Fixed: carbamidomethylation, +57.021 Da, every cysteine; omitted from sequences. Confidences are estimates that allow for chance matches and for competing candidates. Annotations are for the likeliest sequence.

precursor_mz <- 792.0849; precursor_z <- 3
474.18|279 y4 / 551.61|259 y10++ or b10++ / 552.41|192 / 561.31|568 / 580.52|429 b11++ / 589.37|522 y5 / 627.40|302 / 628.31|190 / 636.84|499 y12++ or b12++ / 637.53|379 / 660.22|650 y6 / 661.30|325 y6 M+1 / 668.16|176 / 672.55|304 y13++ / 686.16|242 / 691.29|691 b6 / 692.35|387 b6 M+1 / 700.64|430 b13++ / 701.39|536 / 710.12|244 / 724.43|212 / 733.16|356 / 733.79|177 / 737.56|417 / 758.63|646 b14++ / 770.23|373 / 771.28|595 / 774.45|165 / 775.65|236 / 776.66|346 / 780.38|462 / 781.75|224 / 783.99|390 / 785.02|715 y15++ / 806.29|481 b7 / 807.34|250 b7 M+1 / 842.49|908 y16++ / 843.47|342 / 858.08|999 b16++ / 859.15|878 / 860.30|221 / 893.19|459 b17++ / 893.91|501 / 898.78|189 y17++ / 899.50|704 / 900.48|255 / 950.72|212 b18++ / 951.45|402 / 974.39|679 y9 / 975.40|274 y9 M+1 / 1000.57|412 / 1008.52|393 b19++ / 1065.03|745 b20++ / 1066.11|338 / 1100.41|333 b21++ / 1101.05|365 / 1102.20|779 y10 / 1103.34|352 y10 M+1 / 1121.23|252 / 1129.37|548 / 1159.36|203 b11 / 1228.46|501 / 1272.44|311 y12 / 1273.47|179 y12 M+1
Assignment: IHTLLIDPQAGLQDAQADDIAR
P(correct): 99%
PTMs: none; Mass error: +1.7 ppm; Explained intensity: 53%; Cleavages seen: 15 of 21; Stretches of unproven order: I1-L5, P8-Q9, A15-Q16

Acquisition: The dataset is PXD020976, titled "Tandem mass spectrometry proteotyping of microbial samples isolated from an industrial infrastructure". Digest: trypsin. For these measurements the instrument was LTQ Orbitrap. Fragments were measured at unit resolution, so match them within 0.5 m/z.